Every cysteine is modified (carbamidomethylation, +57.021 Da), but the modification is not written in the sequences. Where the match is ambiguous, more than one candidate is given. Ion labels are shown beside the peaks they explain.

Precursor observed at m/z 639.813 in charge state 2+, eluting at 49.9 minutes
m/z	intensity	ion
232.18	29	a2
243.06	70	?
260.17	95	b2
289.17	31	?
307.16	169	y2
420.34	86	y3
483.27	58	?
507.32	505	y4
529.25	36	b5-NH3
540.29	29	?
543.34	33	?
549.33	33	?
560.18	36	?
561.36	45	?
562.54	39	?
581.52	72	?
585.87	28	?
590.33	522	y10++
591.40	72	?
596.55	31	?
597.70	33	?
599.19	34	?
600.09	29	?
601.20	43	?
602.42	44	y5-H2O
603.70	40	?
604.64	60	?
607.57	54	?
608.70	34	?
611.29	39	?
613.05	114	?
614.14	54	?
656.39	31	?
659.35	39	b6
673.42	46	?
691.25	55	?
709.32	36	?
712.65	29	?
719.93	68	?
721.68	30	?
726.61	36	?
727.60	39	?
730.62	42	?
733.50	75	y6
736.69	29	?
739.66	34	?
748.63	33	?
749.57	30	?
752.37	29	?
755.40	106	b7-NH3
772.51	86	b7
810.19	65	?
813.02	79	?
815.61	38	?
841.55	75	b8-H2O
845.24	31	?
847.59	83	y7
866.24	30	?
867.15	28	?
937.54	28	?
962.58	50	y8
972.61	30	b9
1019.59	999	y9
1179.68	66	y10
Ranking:
  VCGS(fo)NLLSICK	90%
Molecular formula: C52H91N15O18S2
Theoretical neutral mass: 1277.6108 Da
Explained intensity: 61%
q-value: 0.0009
Residues whose order the peaks leave open: C10-K11

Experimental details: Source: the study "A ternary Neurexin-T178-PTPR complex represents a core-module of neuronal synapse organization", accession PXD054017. Species in the dataset: Mus musculus and Rattus norvegicus. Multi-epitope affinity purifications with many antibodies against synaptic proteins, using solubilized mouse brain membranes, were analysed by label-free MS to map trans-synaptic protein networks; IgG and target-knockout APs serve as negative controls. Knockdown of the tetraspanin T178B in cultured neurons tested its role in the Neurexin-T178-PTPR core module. Proteolysis was carried out with trypsin. The fragment scans are low resolution (about ±0.5 m/z).